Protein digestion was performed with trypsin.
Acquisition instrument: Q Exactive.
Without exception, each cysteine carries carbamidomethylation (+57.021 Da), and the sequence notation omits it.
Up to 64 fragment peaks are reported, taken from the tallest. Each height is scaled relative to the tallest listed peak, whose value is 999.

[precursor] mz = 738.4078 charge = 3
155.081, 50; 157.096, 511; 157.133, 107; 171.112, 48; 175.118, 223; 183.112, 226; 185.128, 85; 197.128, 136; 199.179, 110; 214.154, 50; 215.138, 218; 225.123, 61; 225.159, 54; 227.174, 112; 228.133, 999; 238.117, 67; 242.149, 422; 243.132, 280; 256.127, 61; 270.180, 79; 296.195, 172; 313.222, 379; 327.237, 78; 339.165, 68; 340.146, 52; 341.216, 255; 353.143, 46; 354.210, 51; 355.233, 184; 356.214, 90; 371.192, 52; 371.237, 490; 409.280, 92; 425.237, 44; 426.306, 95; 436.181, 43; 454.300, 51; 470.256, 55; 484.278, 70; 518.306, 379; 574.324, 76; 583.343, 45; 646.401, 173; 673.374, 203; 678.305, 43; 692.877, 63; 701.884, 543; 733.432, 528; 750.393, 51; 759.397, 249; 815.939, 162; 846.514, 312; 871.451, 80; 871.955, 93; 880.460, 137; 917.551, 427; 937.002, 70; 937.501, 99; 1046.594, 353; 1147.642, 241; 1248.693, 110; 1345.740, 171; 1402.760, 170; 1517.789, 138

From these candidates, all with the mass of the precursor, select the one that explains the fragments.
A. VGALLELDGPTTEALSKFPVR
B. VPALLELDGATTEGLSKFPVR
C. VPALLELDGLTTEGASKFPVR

Answer: A

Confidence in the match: very high
Ion assignments:
y1: 175.118
y3: 371.237
y4: 518.306
y5: 646.401
y6: 733.432
y7: 846.514
y8: 917.551
y9: 1046.594
y10: 1147.642
y10 2+: 574.324
y11: 1248.693
y12: 1345.740
y12 2+: 673.374
y13: 1402.760
y13 2+: 701.884
y14: 1517.789
y14 2+: 759.397
y15 2+: 815.939
y16 2+: 880.460
y17 2+: 937.002
b2: 157.096
b3: 228.133
b4: 341.216
b5: 454.300
b6: 583.343
y3-NH3: 354.210
y13-H2O 2+: 692.877
y14-H2O 2+: 750.393
y16-H2O 2+: 871.451
y16-NH3 2+: 871.955
a4: 313.222
a5: 426.306
internal GP: 155.081
internal AL-CO: 157.133
internal AL: 185.128
internal PV: 197.128
internal LL-CO: 199.179
internal LE-CO: 215.138
internal LE-H2O: 225.123
internal LL: 227.174
internal GPT-H2O: 238.117
internal GAL: 242.149
internal LE: 243.132
internal GPT: 256.127
internal GALL: 355.233
internal LLE: 356.214
y17 2+ 13C: 937.501